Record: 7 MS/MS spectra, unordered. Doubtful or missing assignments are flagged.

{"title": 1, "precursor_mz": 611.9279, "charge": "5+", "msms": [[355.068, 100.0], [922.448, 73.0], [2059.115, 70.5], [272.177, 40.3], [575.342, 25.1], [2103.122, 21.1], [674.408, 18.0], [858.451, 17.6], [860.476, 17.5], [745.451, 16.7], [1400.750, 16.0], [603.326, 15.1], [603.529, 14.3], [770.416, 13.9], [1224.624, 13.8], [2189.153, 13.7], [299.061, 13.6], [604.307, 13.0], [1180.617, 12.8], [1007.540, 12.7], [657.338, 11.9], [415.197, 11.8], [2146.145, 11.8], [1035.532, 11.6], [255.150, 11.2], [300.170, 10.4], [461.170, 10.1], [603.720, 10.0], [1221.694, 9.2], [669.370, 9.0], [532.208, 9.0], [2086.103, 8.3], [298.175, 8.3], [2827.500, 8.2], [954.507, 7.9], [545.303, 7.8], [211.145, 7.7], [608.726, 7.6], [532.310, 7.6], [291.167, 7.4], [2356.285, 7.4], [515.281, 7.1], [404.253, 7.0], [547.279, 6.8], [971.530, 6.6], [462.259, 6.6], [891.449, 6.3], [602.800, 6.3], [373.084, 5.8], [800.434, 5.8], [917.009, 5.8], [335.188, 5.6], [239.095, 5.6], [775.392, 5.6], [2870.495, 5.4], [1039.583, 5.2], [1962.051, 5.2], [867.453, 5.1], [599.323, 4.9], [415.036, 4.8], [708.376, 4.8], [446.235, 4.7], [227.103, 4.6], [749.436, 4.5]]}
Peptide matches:
#1 GKNDNKPLSPETWQHLK[Carbamyl]GLVTHQLSGK, weak, 45%
#2 GKNDNK[Carbamyl]PLSPETWQHLKGLVTHQLSGK, very weak, 5%
Ions assigned (first sequence):
| m/z | ion |
|---|---|
| 291.167 | y3 |
| 404.253 | y4 |
| 532.310 | y5 |
| 669.370 | y6 |
| 335.188 | y6^2 |
| 770.416 | y7 |
| 1039.583 | y10 |
| 2189.153 | y19 |
| 800.434 | y21^3 |
| 2870.495 | y25 |
| 300.170 | b3 |
| 415.197 | b4 |
| 657.338 | b6 |
| 954.507 | b9 |
| 1180.617 | b11 |
| 515.281 | y5-NH3 |
| 272.177 | a3 |
| 298.175 | int(PLS) |

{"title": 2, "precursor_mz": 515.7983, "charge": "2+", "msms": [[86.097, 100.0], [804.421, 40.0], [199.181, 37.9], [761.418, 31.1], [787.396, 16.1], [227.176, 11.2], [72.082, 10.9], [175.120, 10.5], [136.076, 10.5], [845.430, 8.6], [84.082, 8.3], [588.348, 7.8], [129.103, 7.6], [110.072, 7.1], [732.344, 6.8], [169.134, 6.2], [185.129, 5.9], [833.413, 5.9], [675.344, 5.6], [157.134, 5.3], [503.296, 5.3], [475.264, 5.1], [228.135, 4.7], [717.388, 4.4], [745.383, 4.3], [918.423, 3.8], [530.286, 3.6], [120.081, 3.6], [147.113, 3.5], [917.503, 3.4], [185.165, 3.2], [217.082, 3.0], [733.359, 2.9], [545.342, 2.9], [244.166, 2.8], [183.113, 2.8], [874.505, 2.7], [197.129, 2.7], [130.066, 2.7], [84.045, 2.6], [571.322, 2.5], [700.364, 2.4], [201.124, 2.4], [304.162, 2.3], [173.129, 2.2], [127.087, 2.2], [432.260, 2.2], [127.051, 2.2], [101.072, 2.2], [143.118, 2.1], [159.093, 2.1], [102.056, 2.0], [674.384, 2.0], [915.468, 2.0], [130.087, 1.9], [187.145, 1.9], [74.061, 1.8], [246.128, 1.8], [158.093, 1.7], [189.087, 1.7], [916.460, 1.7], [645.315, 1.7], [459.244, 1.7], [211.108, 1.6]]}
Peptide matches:
#1 LLSEIK[Carbamyl]ER, strong, 90%
Ions assigned:
| m/z | ion |
|---|---|
| 175.120 | y1 |
| 304.162 | y2 |
| 475.264 | y3 |
| 588.348 | y4 |
| 717.388 | y5 |
| 804.421 | y6 |
| 917.503 | y7 |
| 227.176 | b2 |
| 158.093 | y1-NH3 |
| 571.322 | y4-NH3 |
| 700.364 | y5-NH3 |
| 787.396 | y6-NH3 |
| 199.181 | a2 |
| 173.129 | int(LS-CO) |
| 183.113 | int(LS-H2O) |
| 189.087 | int(SE-CO) |
| 201.124 | int(LS) |
| 217.082 | int(SE) |
| 84.045 | immonium E-H2O |
| 86.097 | immonium L/I |
| 102.056 | immonium E |

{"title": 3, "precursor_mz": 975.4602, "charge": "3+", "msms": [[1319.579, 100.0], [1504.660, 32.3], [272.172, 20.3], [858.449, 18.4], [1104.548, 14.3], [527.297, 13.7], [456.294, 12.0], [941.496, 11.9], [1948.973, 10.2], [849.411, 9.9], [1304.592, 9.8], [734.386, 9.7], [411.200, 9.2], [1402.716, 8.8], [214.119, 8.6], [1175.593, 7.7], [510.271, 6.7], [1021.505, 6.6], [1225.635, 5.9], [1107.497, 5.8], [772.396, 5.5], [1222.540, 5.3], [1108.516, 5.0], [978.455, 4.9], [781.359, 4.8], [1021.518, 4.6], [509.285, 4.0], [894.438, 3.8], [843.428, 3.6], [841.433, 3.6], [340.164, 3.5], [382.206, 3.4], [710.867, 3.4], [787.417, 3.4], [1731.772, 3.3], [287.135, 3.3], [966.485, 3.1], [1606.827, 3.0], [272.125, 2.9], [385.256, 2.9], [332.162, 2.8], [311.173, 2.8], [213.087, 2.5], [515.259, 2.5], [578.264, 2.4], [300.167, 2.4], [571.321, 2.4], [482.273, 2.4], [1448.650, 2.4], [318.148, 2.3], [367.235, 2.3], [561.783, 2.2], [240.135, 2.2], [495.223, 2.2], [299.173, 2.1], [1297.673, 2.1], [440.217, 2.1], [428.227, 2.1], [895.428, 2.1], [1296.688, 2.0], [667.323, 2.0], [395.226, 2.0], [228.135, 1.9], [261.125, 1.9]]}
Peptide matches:
#1 QK[Carbamyl]GAVPYAYTANLGQPDEEDYDAIPR, weak, 50%
#2 [Carbamyl]-QKGAVPYAYTANLGQPDEEDYDAIPR, weak, 40%
Ions assigned (first sequence):
| m/z | ion |
|---|---|
| 272.172 | y2 |
| 385.256 | y3 |
| 456.294 | y4 |
| 571.321 | y5 |
| 734.386 | y6 |
| 849.411 | y7 |
| 978.455 | y8 |
| 1107.497 | y9 |
| 1319.579 | y11 |
| 1504.660 | y13 |
| 1731.772 | y15 |
| 300.167 | b2 |
| 428.227 | b4 |
| 527.297 | b5 |
| 787.417 | b7 |
| 858.449 | b8 |
| 1021.505 | b9 |
| 561.783 | b10^2 |
| 710.867 | b13^2 |
| 1304.592 | y24-NH3^2 |
| 340.164 | b3-NH3 |
| 411.200 | b4-NH3 |
| 509.285 | b5-H2O |
| 510.271 | b5-NH3 |
| 1104.548 | b10-H2O |
| 1175.593 | b11-H2O |
| 1402.716 | b13-H2O |
| 213.087 | int(PD) |
| 228.135 | int(NL) |
| 261.125 | int(PY) |
| 287.135 | int(TAN) |
| 299.173 | int(ANL) |
| 332.162 | int(PYA) |
| 495.223 | int(PYAY) |

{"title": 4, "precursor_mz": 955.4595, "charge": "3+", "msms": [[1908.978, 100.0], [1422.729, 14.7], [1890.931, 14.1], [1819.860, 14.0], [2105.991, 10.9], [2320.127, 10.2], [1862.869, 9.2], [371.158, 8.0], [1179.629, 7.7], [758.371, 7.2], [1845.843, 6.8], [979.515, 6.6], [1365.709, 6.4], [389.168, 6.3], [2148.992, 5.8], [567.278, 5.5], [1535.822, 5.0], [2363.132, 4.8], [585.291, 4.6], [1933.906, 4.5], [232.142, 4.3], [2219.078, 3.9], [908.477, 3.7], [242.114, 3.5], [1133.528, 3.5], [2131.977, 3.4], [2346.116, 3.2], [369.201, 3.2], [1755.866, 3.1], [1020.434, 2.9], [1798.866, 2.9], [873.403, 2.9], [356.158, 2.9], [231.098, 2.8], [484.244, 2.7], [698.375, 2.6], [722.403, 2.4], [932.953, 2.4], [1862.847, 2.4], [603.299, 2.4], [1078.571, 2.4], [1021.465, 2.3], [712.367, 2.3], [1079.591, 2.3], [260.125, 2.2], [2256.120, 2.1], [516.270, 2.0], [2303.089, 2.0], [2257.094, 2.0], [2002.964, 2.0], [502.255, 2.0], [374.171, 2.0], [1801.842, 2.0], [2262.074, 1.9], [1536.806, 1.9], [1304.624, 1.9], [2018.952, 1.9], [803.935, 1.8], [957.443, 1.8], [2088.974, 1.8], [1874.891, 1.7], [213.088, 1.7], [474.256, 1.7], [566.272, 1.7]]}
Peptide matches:
#1 SATEITLSQAPEFANK[Carbamyl]IM[Oxidation]DNQFHGR, strong, 90%
Ions assigned:
| m/z | ion |
|---|---|
| 232.142 | y2 |
| 369.201 | y3 |
| 516.270 | y4 |
| 758.371 | y6 |
| 873.403 | y7 |
| 1020.434 | y8 |
| 1133.528 | y9 |
| 1304.624 | y10 |
| 1862.869 | y15 |
| 1933.906 | y16 |
| 2148.992 | y18 |
| 2262.074 | y19 |
| 2363.132 | y20 |
| 260.125 | b3 |
| 389.168 | b4 |
| 502.255 | b5 |
| 603.299 | b6 |
| 1798.866 | y15-CH4SO |
| 1845.843 | y15-NH3 |
| 2131.977 | y18-NH3 |
| 2346.116 | y20-NH3 |
| 242.114 | b3-H2O |
| 371.158 | b4-H2O |
| 484.244 | b5-H2O |
| 585.291 | b6-H2O |
| 698.375 | b7-H2O |
| 474.256 | a5 |
| 374.171 | int(PEF) |

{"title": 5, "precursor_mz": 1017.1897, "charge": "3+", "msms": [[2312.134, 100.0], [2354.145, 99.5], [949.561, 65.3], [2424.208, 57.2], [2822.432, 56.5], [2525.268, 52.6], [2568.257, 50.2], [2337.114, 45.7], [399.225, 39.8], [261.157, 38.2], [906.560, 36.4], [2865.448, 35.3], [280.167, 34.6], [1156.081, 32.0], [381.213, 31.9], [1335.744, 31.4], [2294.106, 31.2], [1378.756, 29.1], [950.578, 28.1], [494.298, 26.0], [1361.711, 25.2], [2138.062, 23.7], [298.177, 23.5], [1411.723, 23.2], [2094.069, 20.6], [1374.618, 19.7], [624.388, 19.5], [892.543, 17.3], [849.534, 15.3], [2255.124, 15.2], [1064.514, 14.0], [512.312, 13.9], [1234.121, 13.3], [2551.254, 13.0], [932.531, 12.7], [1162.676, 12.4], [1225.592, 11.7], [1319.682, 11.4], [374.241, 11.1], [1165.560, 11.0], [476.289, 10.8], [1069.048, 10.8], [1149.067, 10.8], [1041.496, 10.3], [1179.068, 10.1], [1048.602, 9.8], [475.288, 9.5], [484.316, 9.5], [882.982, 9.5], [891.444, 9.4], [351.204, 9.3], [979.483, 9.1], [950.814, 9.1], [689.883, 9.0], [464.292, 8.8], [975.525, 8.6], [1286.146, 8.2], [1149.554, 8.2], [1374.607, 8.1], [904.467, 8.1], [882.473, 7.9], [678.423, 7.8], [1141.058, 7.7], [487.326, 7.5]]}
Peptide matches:
#1 LAPSLTLGC[Carbamidomethyl]GSWGGNSISENVGPK[Carbamyl]HLINK, strong, 85%
Ions assigned:
| m/z | ion |
|---|---|
| 261.157 | y2 |
| 374.241 | y3 |
| 487.326 | y4 |
| 624.388 | y5 |
| 892.543 | y7 |
| 949.561 | y8 |
| 475.288 | y8^2 |
| 1162.676 | y10 |
| 1378.756 | y12 |
| 689.883 | y12^2 |
| 1069.048 | y20^2 |
| 1149.067 | y21^2 |
| 2354.145 | y22 |
| 1234.121 | y23^2 |
| 2568.257 | y24 |
| 2865.448 | y27 |
| 932.531 | y8-NH3 |
| 1361.711 | y12-NH3 |
| 2337.114 | y22-NH3 |
| 2551.254 | y24-NH3 |
| 351.204 | b4-H2O |
| 464.292 | b5-H2O |
| 678.423 | b7-H2O |
| 280.167 | int(PSL-H2O) |
| 298.177 | int(PSL) |
| 399.225 | int(PSLT) |
| 512.312 | int(PSLTL) |

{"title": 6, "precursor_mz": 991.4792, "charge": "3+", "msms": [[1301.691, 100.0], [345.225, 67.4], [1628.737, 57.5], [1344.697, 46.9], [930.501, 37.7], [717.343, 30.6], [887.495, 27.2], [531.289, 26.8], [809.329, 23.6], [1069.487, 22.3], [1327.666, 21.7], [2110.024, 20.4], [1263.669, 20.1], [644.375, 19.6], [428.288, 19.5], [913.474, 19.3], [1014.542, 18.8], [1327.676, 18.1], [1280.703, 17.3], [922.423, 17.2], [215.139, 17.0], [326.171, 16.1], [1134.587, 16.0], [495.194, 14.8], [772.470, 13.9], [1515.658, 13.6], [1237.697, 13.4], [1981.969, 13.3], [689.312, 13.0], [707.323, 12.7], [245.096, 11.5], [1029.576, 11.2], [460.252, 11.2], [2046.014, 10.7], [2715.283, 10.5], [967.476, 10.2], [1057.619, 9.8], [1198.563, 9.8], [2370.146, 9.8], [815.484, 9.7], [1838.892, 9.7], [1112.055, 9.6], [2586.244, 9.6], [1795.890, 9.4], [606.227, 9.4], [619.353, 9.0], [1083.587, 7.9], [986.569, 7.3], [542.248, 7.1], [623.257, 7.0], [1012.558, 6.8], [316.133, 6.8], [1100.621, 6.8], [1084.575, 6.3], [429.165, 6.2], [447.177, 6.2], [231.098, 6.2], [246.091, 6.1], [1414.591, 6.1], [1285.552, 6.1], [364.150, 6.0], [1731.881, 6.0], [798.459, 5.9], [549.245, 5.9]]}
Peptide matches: not identified

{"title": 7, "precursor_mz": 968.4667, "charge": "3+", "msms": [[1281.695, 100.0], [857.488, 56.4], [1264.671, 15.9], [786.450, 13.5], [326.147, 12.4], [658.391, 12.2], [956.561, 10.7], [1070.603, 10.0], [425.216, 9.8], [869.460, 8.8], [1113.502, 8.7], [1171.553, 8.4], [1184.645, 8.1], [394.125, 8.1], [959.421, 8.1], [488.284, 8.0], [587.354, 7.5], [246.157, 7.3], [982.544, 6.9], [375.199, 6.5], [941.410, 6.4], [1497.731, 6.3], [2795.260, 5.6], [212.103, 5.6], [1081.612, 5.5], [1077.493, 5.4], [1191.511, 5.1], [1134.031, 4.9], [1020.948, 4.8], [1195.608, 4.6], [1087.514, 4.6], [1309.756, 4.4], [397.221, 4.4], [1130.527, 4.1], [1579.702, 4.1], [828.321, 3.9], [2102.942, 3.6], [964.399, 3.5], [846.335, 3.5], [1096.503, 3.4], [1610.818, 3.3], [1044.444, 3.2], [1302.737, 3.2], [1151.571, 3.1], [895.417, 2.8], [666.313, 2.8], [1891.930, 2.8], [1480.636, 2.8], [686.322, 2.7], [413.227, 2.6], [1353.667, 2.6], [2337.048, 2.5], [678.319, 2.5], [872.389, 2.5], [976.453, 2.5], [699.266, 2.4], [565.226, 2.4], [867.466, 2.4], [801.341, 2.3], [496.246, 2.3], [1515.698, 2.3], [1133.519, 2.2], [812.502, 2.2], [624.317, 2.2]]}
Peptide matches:
#1 ASYTM[Oxidation]EFLK[Carbamyl]YDDVPNNVAQAVIEAR, strong, 90%
Ions assigned:
| m/z | ion |
|---|---|
| 246.157 | y2 |
| 375.199 | y3 |
| 488.284 | y4 |
| 587.354 | y5 |
| 658.391 | y6 |
| 786.450 | y7 |
| 857.488 | y8 |
| 956.561 | y9 |
| 1070.603 | y10 |
| 1184.645 | y11 |
| 1281.695 | y12 |
| 1610.818 | y15 |
| 699.266 | b6 |
| 846.335 | b7 |
| 959.421 | b8 |
| 1130.527 | b9 |
| 1264.671 | y12-NH3 |
| 828.321 | b7-H2O |
| 895.417 | b8-CH4SO |
| 941.410 | b8-H2O |
| 1113.502 | b9-NH3 |
| 212.103 | int(PN) |
| 326.147 | int(PNN) |
| 394.125 | int(YDD) |
| 425.216 | int(VPNN) |
| 565.226 | int(K[Carbamyl]YDD) |

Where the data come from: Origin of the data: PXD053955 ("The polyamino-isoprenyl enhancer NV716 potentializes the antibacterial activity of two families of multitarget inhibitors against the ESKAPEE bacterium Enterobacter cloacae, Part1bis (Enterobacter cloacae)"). The sample derives from Enterobacter cloacae. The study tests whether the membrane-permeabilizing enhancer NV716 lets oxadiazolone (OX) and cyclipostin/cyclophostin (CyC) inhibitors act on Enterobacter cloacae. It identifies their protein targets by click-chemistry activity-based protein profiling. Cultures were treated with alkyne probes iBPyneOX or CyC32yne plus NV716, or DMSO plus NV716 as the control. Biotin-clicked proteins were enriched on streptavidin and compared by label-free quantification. Proteins were cut into peptides with trypsin. The experiment used Q Exactive Plus as its mass spectrometer. Where isotope peaks gave a fragment's charge, it was converted to its singly charged m/z.